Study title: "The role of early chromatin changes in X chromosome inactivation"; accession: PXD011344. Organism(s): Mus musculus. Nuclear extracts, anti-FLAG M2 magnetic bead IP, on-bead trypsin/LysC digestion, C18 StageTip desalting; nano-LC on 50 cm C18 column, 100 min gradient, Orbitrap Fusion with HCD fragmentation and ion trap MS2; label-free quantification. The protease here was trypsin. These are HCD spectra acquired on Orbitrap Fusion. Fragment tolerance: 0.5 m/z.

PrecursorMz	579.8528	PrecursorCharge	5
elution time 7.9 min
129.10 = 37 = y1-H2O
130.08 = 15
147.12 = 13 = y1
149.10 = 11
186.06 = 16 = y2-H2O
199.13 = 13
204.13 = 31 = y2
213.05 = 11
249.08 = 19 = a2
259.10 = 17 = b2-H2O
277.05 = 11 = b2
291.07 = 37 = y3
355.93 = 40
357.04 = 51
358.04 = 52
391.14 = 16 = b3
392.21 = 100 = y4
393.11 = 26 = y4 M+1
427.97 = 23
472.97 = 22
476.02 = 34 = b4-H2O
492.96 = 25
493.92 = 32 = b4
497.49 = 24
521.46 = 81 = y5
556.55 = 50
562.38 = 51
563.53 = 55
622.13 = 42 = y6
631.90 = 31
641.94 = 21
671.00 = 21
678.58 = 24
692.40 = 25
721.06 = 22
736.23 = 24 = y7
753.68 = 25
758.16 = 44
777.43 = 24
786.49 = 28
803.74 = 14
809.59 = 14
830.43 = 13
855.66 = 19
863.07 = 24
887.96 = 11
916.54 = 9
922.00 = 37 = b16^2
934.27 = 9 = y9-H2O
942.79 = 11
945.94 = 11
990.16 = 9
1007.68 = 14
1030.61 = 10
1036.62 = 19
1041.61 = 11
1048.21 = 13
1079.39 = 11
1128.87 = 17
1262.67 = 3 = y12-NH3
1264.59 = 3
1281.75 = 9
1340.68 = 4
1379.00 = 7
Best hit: M[Oxidation]ENCLGDSRHEAEKPETSENTETSGK
ID confidence: 90%
Also possible: none in contention
PTMs: oxidation on M1
Molecular formula: C113H183N35O50S2
Theoretical neutral mass: 2894.2294 Da
Precursor error: -0.6 ppm
Intensity explained: 38%
Bonds covered: 11 of 25
From protein: LIM domain and actin-binding protein 1 (Lima1, Q9ERG0)
Protein positions: 161-186
Protein's organism: Mus musculus